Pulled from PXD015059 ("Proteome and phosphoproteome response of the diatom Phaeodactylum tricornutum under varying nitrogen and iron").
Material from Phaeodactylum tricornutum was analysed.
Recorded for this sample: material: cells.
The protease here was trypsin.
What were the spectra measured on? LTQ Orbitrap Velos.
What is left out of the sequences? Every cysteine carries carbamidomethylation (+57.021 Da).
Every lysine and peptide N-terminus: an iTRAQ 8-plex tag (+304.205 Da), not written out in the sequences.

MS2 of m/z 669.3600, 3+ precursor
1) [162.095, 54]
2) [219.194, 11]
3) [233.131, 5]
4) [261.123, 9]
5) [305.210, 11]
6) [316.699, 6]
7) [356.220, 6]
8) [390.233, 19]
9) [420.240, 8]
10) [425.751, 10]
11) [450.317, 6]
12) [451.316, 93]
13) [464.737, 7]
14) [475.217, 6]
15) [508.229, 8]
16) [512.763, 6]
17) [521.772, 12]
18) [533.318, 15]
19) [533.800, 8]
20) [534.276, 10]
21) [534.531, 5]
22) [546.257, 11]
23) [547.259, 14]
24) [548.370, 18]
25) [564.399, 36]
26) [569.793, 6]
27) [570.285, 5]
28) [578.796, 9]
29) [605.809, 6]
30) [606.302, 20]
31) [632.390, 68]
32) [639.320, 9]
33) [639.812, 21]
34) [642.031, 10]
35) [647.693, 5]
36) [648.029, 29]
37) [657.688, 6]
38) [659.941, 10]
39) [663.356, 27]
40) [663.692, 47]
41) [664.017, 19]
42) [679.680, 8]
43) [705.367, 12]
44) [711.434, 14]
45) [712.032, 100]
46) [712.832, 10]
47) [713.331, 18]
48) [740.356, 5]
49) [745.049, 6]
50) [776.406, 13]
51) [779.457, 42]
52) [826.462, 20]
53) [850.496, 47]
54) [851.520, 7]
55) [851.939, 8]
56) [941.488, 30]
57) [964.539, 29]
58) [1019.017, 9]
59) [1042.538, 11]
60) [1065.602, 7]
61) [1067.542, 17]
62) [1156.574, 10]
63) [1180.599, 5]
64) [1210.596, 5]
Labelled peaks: 451.316 (y1 +K), 564.399 (y2 +I), 711.434 (y3 +M[Oxidation]), 356.220 (y3^2), 826.462 (y4 +D), 941.488 (y5 +D), 1042.538 (y6 +T), 521.772 (y6^2), 1156.574 (y7 +N), 578.796 (y7^2), 420.240 (b1 +D), 533.318 (b2 +I), 632.390 (b3 +V), 779.457 (b4 +F), 850.496 (b5 +A), 964.539 (b6 +N), 1180.599 (b8 +TD), 512.763 (y6-H2O^2), 569.793 (y7-H2O^2), 570.285 (y7-NH3^2), 1210.596 (y8-NH3), 648.029 (prec-CH4SO^3), 663.356 (prec-H2O^3), 663.692 (prec-NH3^3), 305.210 (whole tag)
Plausible peptides:
- DIVFANTDDM[Oxidation]IK, probability 0.99
Molecular formula: C74[13C]14H144N20[15N]2O28S
Share of listed intensity explained: 53%
Bond coverage: 11 of 11
Source protein: Aminoacyl-transfer RNA synthetases class-II family profile domain-containing protein (PHATRDRAFT_44902, B7FW24)
Residues: 190-201
Measured neutral mass: 2005.058 Da
Stretches of unproven order: none